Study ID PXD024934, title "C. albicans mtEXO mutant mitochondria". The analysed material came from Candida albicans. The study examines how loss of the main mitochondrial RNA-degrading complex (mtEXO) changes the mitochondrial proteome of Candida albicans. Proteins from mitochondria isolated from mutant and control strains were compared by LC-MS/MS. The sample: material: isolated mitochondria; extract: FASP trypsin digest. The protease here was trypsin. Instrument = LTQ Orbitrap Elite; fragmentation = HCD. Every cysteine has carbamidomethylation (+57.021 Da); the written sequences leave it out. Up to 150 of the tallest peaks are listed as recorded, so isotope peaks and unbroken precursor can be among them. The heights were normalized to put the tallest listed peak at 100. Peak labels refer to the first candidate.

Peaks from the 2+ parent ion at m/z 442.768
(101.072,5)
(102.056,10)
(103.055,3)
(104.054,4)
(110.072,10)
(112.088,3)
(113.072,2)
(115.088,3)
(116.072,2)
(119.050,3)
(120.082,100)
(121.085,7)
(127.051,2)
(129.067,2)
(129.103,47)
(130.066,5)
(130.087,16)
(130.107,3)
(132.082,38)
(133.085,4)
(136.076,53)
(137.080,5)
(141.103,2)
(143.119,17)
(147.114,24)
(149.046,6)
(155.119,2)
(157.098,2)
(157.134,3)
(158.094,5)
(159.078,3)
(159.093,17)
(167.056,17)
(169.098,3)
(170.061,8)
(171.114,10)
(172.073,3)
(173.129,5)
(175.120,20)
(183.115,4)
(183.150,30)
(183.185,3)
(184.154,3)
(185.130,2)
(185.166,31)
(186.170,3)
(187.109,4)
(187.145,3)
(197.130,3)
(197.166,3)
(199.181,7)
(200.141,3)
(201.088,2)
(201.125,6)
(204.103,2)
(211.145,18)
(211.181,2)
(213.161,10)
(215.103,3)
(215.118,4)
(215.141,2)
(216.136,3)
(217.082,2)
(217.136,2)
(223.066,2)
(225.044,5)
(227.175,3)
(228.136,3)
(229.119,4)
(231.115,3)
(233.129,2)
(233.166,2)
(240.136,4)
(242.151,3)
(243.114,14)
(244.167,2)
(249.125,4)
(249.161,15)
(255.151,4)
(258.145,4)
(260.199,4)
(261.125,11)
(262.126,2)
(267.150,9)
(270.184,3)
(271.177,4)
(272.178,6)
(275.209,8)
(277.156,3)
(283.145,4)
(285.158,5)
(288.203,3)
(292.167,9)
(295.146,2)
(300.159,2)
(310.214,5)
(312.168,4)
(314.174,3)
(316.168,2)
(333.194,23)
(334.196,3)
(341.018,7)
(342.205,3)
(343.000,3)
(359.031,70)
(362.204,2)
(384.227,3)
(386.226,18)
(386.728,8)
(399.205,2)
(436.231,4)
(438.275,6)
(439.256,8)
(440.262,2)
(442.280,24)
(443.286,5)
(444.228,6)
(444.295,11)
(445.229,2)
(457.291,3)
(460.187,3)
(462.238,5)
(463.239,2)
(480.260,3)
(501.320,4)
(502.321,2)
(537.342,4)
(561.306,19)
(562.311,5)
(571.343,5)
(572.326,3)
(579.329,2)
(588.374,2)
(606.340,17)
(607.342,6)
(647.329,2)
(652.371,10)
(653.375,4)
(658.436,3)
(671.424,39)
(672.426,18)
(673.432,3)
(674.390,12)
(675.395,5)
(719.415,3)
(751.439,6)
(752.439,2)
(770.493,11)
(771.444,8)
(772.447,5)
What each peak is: y1 (147.114), y2 (333.194), y3 (462.238), y4 (561.306), y5 (674.390), y6 (771.444), y6(2+) (386.226), b2 (211.145), y1-H2O (129.103), y1-NH3 (130.087), y2-NH3 (316.168), y3-H2O (444.228), a2 (183.150), imm(E) (102.056), imm(W) (159.093), y1-H2O 13C (130.107), a2 13C (184.154), y2 13C (334.196), y6(2+) 13C (386.728), y3-H2O 13C (445.229), y3 13C (463.239), y4 13C (562.311), y5 13C (675.395), y6 13C (772.447)
Putative IDs:
#1 LPIVEWK	99%
Calculated mass: 883.5167 Da | Bonds covered: 6 of 6 | Protein match: Acetyl-CoA carboxylase (ACC1, A0A1D8PRR7) | Observed mass: 883.521 Da